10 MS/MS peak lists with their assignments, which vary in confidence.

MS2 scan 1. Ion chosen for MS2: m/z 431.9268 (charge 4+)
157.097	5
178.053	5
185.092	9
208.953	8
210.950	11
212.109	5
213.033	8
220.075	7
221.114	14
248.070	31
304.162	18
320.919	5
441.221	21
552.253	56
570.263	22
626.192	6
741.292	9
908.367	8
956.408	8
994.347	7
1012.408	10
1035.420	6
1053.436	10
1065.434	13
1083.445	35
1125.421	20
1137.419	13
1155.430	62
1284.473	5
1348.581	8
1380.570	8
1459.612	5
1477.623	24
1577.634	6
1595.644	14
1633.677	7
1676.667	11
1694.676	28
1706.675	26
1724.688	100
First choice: SC[Carbamidomethyl]PSVSIPSSDEHRE with a calcium ion in place of two protons (+37.947 Da); the site is not settled, 90%
Peak annotations: 304.16 y2; 441.22 y3; 221.11 y3++; 570.26 y4; 994.35 y8; 1380.57 y12; 1477.62 y13; 248.07 b2; 1155.43 b11; 1284.47 b12; 1577.63 b14; 212.11 y3-H2O++; 552.25 y4-H2O; 1459.61 y13-H2O; 1137.42 b11-H2O; 220.08 a2; 1724.69 prec; 157.10 internal-PS-CO; 185.09 internal-PS

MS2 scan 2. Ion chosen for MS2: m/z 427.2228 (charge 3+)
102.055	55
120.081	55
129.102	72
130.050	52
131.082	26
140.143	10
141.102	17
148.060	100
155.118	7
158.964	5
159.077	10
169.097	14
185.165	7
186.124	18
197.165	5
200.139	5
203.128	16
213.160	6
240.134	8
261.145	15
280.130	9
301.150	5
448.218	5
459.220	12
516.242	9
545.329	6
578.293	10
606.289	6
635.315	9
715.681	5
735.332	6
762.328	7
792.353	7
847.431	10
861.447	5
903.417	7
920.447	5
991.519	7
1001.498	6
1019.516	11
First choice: SAKGDFEK[Carbamidomethyl]VLE, 70%
Peak annotations: 148.06 y1; 261.15 y2; 545.33 y4; 159.08 b2; 459.22 b5; 606.29 b6; 735.33 b7; 920.45 b8; 1019.52 b9; 130.05 y1-H2O; 903.42 b8-NH3; 1001.50 b9-H2O; 131.08 a2; 578.29 a6; 991.52 a9; 185.17 internal-VL-CO; 186.12 internal-KG; 200.14 internal-AK; 213.16 internal-VL; 301.15 internal-KGD; 448.22 internal-KGDF; 102.06 imm(E); 120.08 imm(F)

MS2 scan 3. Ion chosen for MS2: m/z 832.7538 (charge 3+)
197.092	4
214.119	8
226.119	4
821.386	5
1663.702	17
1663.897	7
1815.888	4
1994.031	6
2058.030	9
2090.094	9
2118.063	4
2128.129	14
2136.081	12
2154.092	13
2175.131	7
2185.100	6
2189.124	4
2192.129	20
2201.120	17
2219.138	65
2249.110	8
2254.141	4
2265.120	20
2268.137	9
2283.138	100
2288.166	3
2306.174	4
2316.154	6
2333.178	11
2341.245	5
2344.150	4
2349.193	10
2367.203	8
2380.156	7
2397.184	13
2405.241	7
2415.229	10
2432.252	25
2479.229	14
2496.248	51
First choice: VNPQNKAARLQISM[Oxidation]C[Carbamidomethyl]QKKAKE and a calcium ion in place of two protons (+37.947 Da), position not fixed by the fragments, 40%
Peak annotations: 1815.89 y15; 2058.03 y17; 2283.14 y19; 2397.18 y20; 214.12 b2; 1994.03 y17-CH4SO; 2219.14 y19-CH4SO; 2265.12 y19-H2O; 2333.18 y20-CH4SO; 2380.16 y20-NH3; 197.09 b2-NH3; 2496.25 prec

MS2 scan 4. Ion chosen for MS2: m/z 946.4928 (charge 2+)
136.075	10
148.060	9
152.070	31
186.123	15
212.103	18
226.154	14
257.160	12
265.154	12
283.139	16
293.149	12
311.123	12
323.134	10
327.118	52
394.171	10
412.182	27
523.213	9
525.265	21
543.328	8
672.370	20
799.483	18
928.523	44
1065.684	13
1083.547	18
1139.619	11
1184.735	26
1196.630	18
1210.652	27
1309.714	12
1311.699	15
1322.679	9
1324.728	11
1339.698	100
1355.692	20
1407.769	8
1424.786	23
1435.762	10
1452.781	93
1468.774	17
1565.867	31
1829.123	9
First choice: unidentified

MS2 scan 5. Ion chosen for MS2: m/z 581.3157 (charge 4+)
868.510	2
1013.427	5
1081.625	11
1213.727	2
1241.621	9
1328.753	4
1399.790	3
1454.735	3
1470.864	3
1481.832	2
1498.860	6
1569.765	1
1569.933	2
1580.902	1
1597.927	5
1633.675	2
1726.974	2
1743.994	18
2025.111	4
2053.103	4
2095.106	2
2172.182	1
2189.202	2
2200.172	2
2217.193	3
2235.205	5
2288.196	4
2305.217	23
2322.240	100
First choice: ARIRQKDEEDKARFRGIFS, 90%
Bonds covered: 5 of 18
Peak annotations: 1081.63 y9; 1454.74 y12; 1569.77 y13; 2095.11 y17; 868.51 b7; 1241.62 b10; 2217.19 b18; 2053.10 b17-NH3; 2200.17 b18-NH3; 2189.20 a18; 2322.24 prec

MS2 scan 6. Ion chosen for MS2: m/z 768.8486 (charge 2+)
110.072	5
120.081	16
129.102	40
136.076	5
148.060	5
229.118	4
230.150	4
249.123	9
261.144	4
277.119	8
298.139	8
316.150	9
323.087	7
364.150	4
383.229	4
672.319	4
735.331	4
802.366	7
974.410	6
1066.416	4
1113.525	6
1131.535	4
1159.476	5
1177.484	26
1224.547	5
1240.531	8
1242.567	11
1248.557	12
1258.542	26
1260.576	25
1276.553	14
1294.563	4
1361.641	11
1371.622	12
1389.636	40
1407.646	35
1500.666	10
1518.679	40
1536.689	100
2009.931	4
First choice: FESAKGDFEKVLE plus a calcium ion in place of two protons (+37.947 Da), site not determined, 90%
Peak annotations: 148.06 y1; 261.14 y2; 802.37 y6; 974.41 y8; 1260.58 y11; 277.12 b2; 364.15 b3; 735.33 b7; 1177.48 b10; 1276.55 b11; 1389.64 b12; 1242.57 y11-H2O; 1159.48 b10-H2O; 1258.54 b11-H2O; 1371.62 b12-H2O; 249.12 a2; 1248.56 a11; 1361.64 a12; 1536.69 prec; 120.08 imm(F)

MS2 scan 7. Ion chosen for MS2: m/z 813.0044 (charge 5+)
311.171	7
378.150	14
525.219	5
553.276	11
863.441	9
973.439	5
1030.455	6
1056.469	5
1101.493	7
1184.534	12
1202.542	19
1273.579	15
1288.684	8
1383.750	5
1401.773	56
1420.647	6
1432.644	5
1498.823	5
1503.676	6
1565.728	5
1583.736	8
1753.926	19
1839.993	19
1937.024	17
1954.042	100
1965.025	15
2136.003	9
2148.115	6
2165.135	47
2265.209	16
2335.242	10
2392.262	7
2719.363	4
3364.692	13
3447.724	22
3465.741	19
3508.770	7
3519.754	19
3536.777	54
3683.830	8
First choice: SLSW[Dioxidation]ADLVQKKIPPPFNPNVAGPDDIRNFDTAFTEE, 35%
Peak annotations: 378.15 y3; 525.22 y4; 1288.68 b11; 1401.77 b12; 1498.82 b13; 1839.99 b16; 1954.04 b17; 2165.14 b19; 2335.24 b21; 2392.26 b22; 2719.36 b25; 3364.69 b30; 3465.74 b31; 3536.78 b32; 3683.83 b33; 1273.58 y23-NH3++; 1383.75 b12-H2O; 1937.02 b17-NH3; 2148.12 b19-NH3; 3447.72 b31-H2O; 3519.75 b32-NH3; 3508.77 a32; 311.17 internal-PNV; 553.28 internal-PPPFN

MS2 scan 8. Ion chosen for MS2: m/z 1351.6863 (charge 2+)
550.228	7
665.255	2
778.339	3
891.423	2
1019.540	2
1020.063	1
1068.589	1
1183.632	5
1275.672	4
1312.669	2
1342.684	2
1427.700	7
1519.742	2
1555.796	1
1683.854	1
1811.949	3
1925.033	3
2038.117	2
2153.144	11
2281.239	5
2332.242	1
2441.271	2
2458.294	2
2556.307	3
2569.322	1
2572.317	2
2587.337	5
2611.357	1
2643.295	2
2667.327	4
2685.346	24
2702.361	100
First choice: DEKLQGK[Trimethyl]INDEDKQKILDKC[Carbamidomethyl]NE, 40% or DEK[Trimethyl]LQGKINDEDKQKILDKC[Carbamidomethyl]NE, 40%
The peaks do not settle the modification site.
Peak annotations (best match): 550.23 y4; 665.26 y5; 778.34 y6; 891.42 y7; 1275.67 y10; 1519.74 y12; 2458.29 y20; 2587.34 y21; 1183.63 b10; 1312.67 b11; 1427.70 b12; 1555.80 b13; 1683.85 b14; 1811.95 b15; 1925.03 b16; 2038.12 b17; 2153.14 b18; 2281.24 b19; 2441.27 b20; 2569.32 y21-H2O; 1342.68 prec-H2O++; 2702.36 prec

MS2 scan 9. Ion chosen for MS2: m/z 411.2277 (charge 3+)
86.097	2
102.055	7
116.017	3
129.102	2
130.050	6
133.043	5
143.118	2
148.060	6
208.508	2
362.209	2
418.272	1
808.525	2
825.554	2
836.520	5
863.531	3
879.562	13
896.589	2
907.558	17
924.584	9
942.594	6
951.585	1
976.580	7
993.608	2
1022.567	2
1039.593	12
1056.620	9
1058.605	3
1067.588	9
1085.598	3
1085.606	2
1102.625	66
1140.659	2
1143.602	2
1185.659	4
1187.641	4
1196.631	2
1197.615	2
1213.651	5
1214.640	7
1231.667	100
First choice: AVRRLRTAC[Carbamidomethyl]E, 60%
Peak annotations: 148.06 y1; 924.58 b8; 130.05 y1-H2O; 1143.60 y9-NH3; 836.52 b7-NH3; 418.27 b7-H2O++; 907.56 b8-NH3; 1067.59 b9-NH3; 143.12 a2; 896.59 a8; 1231.67 prec; 86.10 imm(L/I); 102.06 imm(E); 133.04 imm(C(cam))

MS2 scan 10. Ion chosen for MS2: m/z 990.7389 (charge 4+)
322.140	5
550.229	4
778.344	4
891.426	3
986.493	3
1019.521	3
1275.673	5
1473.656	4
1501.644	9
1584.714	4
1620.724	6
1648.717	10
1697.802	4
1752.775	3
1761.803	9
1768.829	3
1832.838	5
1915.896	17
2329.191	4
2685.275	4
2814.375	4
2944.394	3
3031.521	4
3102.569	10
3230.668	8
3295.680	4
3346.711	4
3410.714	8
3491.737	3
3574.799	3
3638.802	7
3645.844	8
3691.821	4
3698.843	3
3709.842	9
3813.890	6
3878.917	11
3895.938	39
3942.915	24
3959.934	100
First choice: SYAFNM[Oxidation]KATVEDEK[Trimethyl]LQGKINDEDKQKILDKC[Carbamidomethyl]NE, 15% or SYAFNM[Oxidation]KATVEDEKLQGK[Trimethyl]INDEDKQKILDKC[Carbamidomethyl]NE, 15% or SYAFNM[Oxidation]K[Trimethyl]ATVEDEKLQGKINDEDKQKILDKC[Carbamidomethyl]NE, 5%
The peaks do not settle the modification site.
Peak annotations (best match): 550.23 y4; 778.34 y6; 891.43 y7; 1019.52 y8; 1275.67 y10; 3031.52 y25; 3102.57 y26; 3230.67 y27; 3491.74 y29; 3638.80 y30; 3709.84 y31; 322.14 b3; 2685.28 b23; 3295.68 b28; 3410.71 b29; 3698.84 b31; 2814.38 y23-NH3; 3574.80 y30-CH4SO; 3645.84 y31-CH4SO; 3691.82 y31-H2O; 3346.71 b29-CH4SO; 3959.93 prec

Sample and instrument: Origin (species): Homo sapiens. The study maps phosphorylation sites on recombinant human Sgk3 kinase purified from two expression hosts, insect Sf9 cells and human HEK 293T cells, to check stimulation loop, turn motif and hydrophobic motif phosphorylation. Each purified protein was digested with GluC and analysed by LC-MS/MS. The protease here was Glu-C. MS/MS acquired on Q Exactive. Where isotope peaks gave a fragment's charge, it was converted to its singly charged m/z.